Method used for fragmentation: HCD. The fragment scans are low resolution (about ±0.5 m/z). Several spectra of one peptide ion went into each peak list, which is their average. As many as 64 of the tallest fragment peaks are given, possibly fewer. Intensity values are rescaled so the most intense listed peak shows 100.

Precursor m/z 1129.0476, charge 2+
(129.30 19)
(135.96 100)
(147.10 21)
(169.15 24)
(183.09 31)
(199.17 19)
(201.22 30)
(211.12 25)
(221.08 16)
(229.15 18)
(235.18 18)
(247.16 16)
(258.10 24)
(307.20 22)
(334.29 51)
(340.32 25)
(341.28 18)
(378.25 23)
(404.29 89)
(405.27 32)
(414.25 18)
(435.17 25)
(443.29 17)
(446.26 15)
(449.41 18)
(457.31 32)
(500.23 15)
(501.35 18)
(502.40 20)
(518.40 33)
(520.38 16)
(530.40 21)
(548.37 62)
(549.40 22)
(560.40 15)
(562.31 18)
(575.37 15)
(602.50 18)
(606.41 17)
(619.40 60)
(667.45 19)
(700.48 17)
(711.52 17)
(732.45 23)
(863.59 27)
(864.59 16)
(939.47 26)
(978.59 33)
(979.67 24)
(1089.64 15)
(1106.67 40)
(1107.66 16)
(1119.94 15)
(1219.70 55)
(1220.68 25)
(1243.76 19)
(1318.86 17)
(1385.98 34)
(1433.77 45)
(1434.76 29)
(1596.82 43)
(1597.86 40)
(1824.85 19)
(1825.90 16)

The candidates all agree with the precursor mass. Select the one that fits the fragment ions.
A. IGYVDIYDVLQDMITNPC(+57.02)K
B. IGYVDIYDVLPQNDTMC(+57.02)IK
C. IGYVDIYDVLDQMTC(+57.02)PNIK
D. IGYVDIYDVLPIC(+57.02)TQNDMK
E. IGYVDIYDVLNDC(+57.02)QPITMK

IGYVDIYDVLQDMITNPC(+57.02)K, option A. Matched b and y ions per candidate: 17 for A, 10 for B, 12 for C, 10 for D and 10 for E.

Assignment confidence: very strong, 99%
Annotated peaks: 129.30 [y(1)-H2O] | 147.10 [y(1)] | 307.20 [y(2)] | 334.29 [b(3)] | 404.29 [y(3)] | 405.27 [y(3) 13C] | 501.35 [y(4)-NH3] | 518.40 [y(4)] | 520.38 [a(5)] | 530.40 [b(5)-H2O] | 548.37 [b(5)] | 549.40 [b(5) 13C] | 619.40 [y(5)] | 732.45 [y(6)] | 863.59 [y(7)] | 864.59 [y(7) 13C] | 939.47 [b(8)] | 978.59 [y(8)] | 979.67 [y(8) 13C] | 1089.64 [y(9)-NH3] | 1106.67 [y(9)] | 1107.66 [y(9) 13C] | 1219.70 [y(10)] | 1220.68 [y(10) 13C] | 1318.86 [y(11)] | 1433.77 [y(12)] | 1434.76 [y(12) 13C] | 1596.82 [y(13)] | 1597.86 [y(13) 13C] | 1824.85 [y(15)] | 1825.90 [y(15) 13C]